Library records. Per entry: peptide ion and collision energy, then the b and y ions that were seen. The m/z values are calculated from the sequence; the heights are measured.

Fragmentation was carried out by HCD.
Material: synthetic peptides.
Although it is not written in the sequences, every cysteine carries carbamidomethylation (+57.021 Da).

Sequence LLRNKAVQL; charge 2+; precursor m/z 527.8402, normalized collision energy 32
132.1019	11	y1
227.1754	8	b2
260.1605	43	y2
313.2108	8	b5++
348.7294	38	b6++
359.2289	6	y3
383.2765	10	b3
398.2636	42	b7++
414.7561	3	y7++
462.2929	30	b8++
471.2982	78	y8++
497.3195	11	b4
558.3610	1	y5
625.4144	36	b5
672.4039	2	y6
696.4515	66	b6
795.5200	100	b7
828.5050	5	y7
923.5785	5	b8
941.5891	6	y8

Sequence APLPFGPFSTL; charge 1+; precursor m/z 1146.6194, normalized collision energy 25
169.0972	1	b2
282.1812	2	b3
379.2340	2	b4
526.3024	8	b5
564.3028	13	y5
583.3239	11	b6
621.3243	14	y6
768.3926	1	y7
827.4450	7	b8
865.4454	100	y8
914.4771	7	b9
978.5295	13	y9
1015.5247	19	b10
1075.5823	5	y10

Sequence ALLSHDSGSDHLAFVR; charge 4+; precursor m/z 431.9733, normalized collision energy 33
175.1190	23	y1
185.1284	21	b2
274.1874	5	y2
371.7216	19	y6++
421.2558	24	y3
429.2350	3	y7++
447.5496	40	y12+++
472.7511	3	y8++
476.5602	31	y13+++
492.2929	100	y4
501.2618	8	y9++
514.2549	13	y14+++
544.7778	22	y10++
551.9496	2	y15+++
560.7545	2	b11++
602.2913	36	y11++
605.3770	54	y5
670.8207	12	y12++
714.3367	9	y13++
742.4359	9	y6
857.4628	3	y7
944.4948	1	y8
1001.5163	3	y9
1088.5483	5	y10
1203.5753	6	y11

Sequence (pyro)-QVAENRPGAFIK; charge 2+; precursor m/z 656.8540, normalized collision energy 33
147.1128	59	y1
211.1077	2	b2
260.1969	30	y2
282.1448	8	b3
341.1694	1	b6++
407.2653	10	y3
411.1874	3	b4
418.2065	4	b8++
451.7640	14	y8++
453.7250	4	b9++
478.3024	2	y4
516.2853	6	y9++
525.2303	1	b5
527.2593	2	b10++
551.8038	8	y10++
632.3766	19	y6
681.3315	19	b6
788.4777	4	y7
835.4057	10	b8
902.5207	10	y8
906.4428	59	b9
1031.5632	5	y9
1053.5112	100	b10
1102.6003	3	y10
1166.5953	31	b11

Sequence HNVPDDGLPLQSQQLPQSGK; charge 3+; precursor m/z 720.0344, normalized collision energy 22
204.1343	10	y2
291.1663	10	y3
351.1775	15	b3
473.2249	15	b9++
486.7591	10	y9++
516.2776	75	y5
550.7884	10	y10++
593.7962	10	b11++
629.3617	25	y6
637.3122	10	b12++
655.8568	85	y12++
735.3057	15	b7
757.4203	15	y7
765.3708	30	b14++
821.9128	60	b15++
848.3897	100	b8
885.4789	10	y8
972.5109	35	y9
977.9845	10	b18++
1058.5265	10	b10
1100.5695	15	y10
1186.5851	10	b11
1310.7063	10	y12

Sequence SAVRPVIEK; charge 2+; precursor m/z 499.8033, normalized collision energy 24
147.1128	64	y1
159.0764	5	b2
258.1448	25	b3
276.1554	35	y2
362.2292	4	b7++
389.2395	11	y3
414.2459	10	b4
420.7687	5	y7++
426.7505	12	b8++
585.3607	10	y5
610.3671	26	b6
723.4512	77	b7
840.5302	5	y7
852.4938	100	b8